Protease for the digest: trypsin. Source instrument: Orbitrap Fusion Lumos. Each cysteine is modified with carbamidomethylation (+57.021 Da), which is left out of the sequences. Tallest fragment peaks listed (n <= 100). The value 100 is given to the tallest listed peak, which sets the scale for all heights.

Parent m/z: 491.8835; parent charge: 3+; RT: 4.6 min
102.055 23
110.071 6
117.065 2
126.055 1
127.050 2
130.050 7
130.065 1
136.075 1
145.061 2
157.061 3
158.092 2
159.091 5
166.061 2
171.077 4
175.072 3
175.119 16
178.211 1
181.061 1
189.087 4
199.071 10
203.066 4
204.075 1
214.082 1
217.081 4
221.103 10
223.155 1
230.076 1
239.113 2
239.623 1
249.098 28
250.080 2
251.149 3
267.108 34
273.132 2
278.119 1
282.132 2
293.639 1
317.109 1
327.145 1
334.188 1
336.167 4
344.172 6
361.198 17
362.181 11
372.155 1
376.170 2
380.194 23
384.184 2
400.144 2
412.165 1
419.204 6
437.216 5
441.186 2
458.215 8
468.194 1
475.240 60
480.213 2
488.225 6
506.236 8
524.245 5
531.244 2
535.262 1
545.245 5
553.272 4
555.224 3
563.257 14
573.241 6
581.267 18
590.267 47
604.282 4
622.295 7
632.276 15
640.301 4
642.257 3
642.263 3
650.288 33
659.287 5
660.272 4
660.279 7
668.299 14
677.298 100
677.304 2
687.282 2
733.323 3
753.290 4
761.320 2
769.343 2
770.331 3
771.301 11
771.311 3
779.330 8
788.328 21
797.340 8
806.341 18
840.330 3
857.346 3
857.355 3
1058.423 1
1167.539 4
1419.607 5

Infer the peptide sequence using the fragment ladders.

The uncharged mass of the precursor at m/z 491.8835 (3+) is 1472.629 Da.

Reading the y ions from the C-terminus, with water plus a proton (19.018) as the start:
y1 175.119: +156.101 = R
y2 361.198: +186.079 = W
y3 475.240: +114.042 = N
y4 590.267: +115.027 = D
y5 677.298: +87.031 = S
y6 806.341: +129.043 = E
Mass difference, last y ion to MH+: 667.29 = a gap of unknown composition

b ladder, read from the N-terminal end, beginning with a proton (1.007):
b2 267.108: +266.101 = a gap (could be E + H, in either order)
b3 380.194: +113.086 = L/I
b4 437.216: +57.022 = G
b5 524.245: +87.029 = S
b6 581.267: +57.022 = G
b7 668.299: +87.032 = S
b8 797.340: +129.041 = E

Partial sequence: <266.101>LGSGSESDNWR. Any L could be I.

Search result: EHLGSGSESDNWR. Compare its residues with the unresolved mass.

- EH: calculated 266.102, observed 266.101
Whole peptide: calculated 1472.628 Da, measured 1472.629.

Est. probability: 0.99
Interpreted peaks: 102.055: a1, 110.071: immonium H, 117.065: GS-28 internal, 127.050: GS-18 internal, 145.061: GS internal, 158.092: y1-17, 159.091: immonium W, 175.072: SD-28 internal, 175.119: y1, 189.087: SE-28 internal, 199.071: SE-18 internal, 203.066: SD internal, 217.081: SE internal, 223.155: HL-28 internal, 230.076: DN internal, 239.113: a2, 249.098: b2-18, 251.149: HL internal, 267.108: b2, 282.132: b6-18^2+, 317.109: SDN internal, 344.172: y2-17, 361.198: y2, 362.181: b3-18, 380.194: b3, 419.204: b4-18, 437.216: b4, 458.215: y3-17, 475.240: y3, 506.236: b5-18, 524.245: b5, 553.272: a6, 563.257: b6-18, 573.241: y4-17, 581.267: b6, 590.267: y4, 640.301: a7, 650.288: b7-18, 659.287: y5-18, 660.272: y5-17, 668.299: b7, 677.298: y5, 769.343: a8, 779.330: b8-18, 788.328: y6-18, 797.340: b8, 806.341: y6